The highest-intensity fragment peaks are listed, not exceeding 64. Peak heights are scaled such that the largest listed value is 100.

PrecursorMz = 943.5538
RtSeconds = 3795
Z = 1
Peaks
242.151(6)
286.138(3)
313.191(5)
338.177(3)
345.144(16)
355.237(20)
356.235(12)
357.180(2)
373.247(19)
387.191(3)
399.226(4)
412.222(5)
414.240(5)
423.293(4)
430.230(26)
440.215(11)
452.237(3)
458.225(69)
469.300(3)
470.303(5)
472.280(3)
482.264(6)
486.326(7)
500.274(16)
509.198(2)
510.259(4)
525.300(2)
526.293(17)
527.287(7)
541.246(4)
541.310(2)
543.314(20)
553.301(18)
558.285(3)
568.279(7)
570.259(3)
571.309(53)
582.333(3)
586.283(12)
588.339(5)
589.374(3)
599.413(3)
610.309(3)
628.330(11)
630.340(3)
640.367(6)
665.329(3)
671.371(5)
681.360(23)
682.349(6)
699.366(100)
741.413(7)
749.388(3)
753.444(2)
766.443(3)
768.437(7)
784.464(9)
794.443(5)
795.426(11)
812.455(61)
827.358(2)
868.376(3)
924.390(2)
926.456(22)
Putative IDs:
- ATGDIIQII, 60%
- TNELLQII, 25%
- NTELIQLL, 10%
The evidence is split between these peptides.
Fragment assignments (best match):
- int(IQ), 242.15
- int(GDI), 286.14
- b4, 345.14
- y3-H2O, 355.24
- y3, 373.25
- int(TGDI), 387.19
- int(GDII), 399.23
- a5, 430.23
- b5-H2O, 440.22
- b5, 458.23
- y4-NH3, 469.30
- y4, 486.33
- a6, 543.31
- b6-H2O, 553.30
- b6, 571.31
- y5, 599.41
- a7, 671.37
- b7-H2O, 681.36
- b7-NH3, 682.35
- b7, 699.37
- y7-H2O, 753.44
- a8, 784.46
- b8-H2O, 794.44
- b8-NH3, 795.43
- b8, 812.46

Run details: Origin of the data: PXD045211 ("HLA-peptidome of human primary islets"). The sample is from Homo sapiens. Sample conditions: material: pancreatic islets; clinical group: non-diabetic donor; treatment: none (untreated); extract: HLA class I-bound peptides (W6/32 immunoprecipitation). No protease was added before measurement. Recorded on timsTOF SCP.